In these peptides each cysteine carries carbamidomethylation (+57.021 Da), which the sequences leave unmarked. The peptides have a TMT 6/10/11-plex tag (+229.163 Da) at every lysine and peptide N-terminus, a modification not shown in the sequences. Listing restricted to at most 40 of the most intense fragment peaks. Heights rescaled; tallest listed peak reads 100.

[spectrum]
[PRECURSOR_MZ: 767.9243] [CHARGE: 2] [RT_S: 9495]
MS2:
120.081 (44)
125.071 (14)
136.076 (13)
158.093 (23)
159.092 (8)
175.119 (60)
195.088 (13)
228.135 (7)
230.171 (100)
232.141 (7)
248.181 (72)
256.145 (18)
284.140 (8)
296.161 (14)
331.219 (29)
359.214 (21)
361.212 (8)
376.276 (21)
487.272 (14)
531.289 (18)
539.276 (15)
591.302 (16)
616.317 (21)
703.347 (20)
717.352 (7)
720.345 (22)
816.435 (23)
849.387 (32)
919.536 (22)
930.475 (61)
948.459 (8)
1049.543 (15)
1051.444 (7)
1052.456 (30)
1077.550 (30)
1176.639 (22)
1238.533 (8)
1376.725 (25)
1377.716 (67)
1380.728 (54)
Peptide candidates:
  EQESLNFLIGR (secure, 99%)
Monoisotopic mass: 1533.8354 Da | Precursor mass error: -0.9 ppm | Cleavages seen: 9 of 10 | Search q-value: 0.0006 | Protein: Spatacsin (SPG11, Q96JI7) | Residues: 1874-1884 | Species: Homo sapiens | Precursor neutral mass: 1533.834 Da | Order not fixed by the main ion series: none
Labelled peaks:
175.119 y1
232.141 y2
919.536 y8
1176.639 y10
359.214 b1
487.272 b2
616.317 b3
703.347 b4
816.435 b5
930.475 b6
1077.550 b7
158.093 y1-NH3
331.219 a1
1049.543 a7
120.081 imm. F
230.171 tag ion

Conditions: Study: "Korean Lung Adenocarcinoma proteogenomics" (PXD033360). Sample: Homo sapiens. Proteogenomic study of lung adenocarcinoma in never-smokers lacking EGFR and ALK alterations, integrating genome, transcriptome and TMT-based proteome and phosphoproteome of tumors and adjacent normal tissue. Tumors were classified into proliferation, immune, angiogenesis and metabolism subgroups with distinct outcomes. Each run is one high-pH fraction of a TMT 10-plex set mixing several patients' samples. Proteins were cut into peptides with trypsin. The spectra come from Q Exactive, and fragmentation was by HCD.